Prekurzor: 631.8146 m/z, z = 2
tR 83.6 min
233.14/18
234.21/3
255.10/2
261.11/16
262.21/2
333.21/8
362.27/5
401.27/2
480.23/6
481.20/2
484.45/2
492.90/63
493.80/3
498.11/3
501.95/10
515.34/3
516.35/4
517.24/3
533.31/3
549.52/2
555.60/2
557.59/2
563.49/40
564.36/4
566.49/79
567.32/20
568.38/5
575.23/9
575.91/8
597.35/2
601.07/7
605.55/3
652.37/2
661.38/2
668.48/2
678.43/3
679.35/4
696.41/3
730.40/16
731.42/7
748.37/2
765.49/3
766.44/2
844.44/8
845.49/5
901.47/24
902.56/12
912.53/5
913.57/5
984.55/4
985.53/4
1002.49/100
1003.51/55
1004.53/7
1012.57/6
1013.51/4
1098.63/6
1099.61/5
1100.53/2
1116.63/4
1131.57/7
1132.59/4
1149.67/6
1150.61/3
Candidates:
1) IFTGNYSFWK [99%]
Mods: none
Molecular formula: C63H83N13O15
Monoisotopic mass: 1261.6132 Da
Intensity explained: 80%
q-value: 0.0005
Protein: ABC transporter ATP binding protein (mhp171, Q601N1)
Protein positions: 232-241
Neutral mass: 1261.615 Da
Order not shown by the fragments: none
Matched peaks: 233.14 a2; 261.11 b2; 333.21 y2; 362.27 b3; 401.27 b4-18; 480.23 y3; 481.20 y3 iso1; 492.90 y8-18^2; 501.95 y8^2; 515.34 b5-18; 516.35 b5-17; 533.31 b5; 566.49 y9-18^2; 567.32 y4; 568.38 y4 iso1; 575.23 y9^2; 678.43 b6-18; 679.35 b6-17; 696.41 b6; 730.40 y5; 731.42 y5 iso1; 765.49 b7-18; 844.44 y6; 901.47 y7; 902.56 y7 iso1; 912.53 b8-18; 984.55 y8-18; 985.53 y8-17; 1002.49 y8; 1003.51 y8 iso1; 1098.63 b9-18; 1116.63 b9; 1131.57 y9-18; 1149.67 y9; 1150.61 y9 iso1

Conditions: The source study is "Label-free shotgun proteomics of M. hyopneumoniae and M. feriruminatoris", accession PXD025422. Species listed for the study: Mesomycoplasma hyopneumoniae 232 and Mycoplasma feriruminatoris. Sample details: strain: 232; material: cells; medium: Hayflick medium without glucose with 0.5% sodium pyruvate; time: 48 h growth. Digestion was done with trypsin. Instrument: LTQ Orbitrap Velos, CID. MS2 resolution: low (0.5 m/z tolerance).